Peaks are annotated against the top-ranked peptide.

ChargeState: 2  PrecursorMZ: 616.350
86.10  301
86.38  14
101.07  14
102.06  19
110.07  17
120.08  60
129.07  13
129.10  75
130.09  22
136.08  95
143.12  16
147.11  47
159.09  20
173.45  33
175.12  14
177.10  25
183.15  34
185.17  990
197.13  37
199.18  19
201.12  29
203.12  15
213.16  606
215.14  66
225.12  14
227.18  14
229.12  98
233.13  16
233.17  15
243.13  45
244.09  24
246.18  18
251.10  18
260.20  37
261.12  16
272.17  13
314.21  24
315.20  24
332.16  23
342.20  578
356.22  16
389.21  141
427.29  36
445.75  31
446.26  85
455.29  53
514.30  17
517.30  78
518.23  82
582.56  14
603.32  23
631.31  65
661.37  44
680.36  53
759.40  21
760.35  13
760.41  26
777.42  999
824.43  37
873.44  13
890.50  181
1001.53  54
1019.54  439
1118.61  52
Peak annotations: 86.10 imm L/I, 101.07 int(AG-CO), 102.06 imm E, 129.07 int(AG), 129.10 y1-H2O, 130.09 y1-NH3, 136.08 imm Y, 147.11 y1, 185.17 a2, 201.12 int(VE-CO), 213.16 b2, 215.14 int(EL-CO), 225.12 int(EL-H2O), 229.12 int(VE), 233.13 int(PY-CO), 243.13 int(EL), 260.20 y2, 261.12 int(PY), 314.21 a3, 332.16 int(PYA), 342.20 b3, 389.21 y7^2+, 427.29 a4, 445.75 y8^2+, 446.26 y4, 455.29 b4, 517.30 y5, 518.23 int(PYAGE), 631.31 int(PYAGEL), 680.36 y6, 759.40 y7-H2O, 777.42 y7, 890.50 y8, 1001.53 y9-H2O, 1019.54 y9, 1118.61 y10
Proposed peptides: {"IVELPYAGELK": "99%"}
Modifications: none
Formula: C58H94N12O17
Cleavages seen: 9 of 10
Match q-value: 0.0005
Order not shown by the fragments: G8-E9

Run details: Digestion was done with trypsin. MS instrument: Orbitrap Fusion Lumos | fragmentation: HCD.